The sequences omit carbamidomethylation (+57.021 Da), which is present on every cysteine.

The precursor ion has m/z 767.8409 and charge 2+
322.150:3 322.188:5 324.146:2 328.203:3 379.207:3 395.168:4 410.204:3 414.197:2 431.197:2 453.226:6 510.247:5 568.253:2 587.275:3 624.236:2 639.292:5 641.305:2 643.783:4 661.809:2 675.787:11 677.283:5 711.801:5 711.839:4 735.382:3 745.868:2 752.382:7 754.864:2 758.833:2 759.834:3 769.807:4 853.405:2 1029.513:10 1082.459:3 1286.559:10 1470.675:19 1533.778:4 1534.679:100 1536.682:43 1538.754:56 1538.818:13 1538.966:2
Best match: IAHMGELTMNDM[Oxidation]R (prob. 70%); IAHMGELTM[Oxidation]NDMR (prob. 20%)
Taxon: Akkermansia muciniphila | Precursor neutral mass: 1533.667 Da
Annotation, taking the likeliest candidate:
322.150,y2
322.188,b3
453.226,b4
510.247,b5
639.292,b6
643.783,y11-CH4SO++
675.787,y11++
752.382,b7
758.833,parent-H2O++
1082.459,y9
1286.559,y11-CH4SO
1534.679,parent

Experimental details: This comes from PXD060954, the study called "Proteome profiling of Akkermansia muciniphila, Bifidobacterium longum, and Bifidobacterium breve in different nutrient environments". The sample was taken from Akkermansia muciniphila ATCC BAA-835. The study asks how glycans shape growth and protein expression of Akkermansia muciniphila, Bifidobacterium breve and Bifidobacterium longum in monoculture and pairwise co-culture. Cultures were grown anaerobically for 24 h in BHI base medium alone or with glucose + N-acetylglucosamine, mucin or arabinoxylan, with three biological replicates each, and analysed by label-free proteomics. The sample: strain: ATCC BAA-835; treatment: monoculture; medium: BHI base medium; material: cell pellet; time: 24 h. The peptides come from proteins digested with trypsin. Instrument | timsTOF Pro.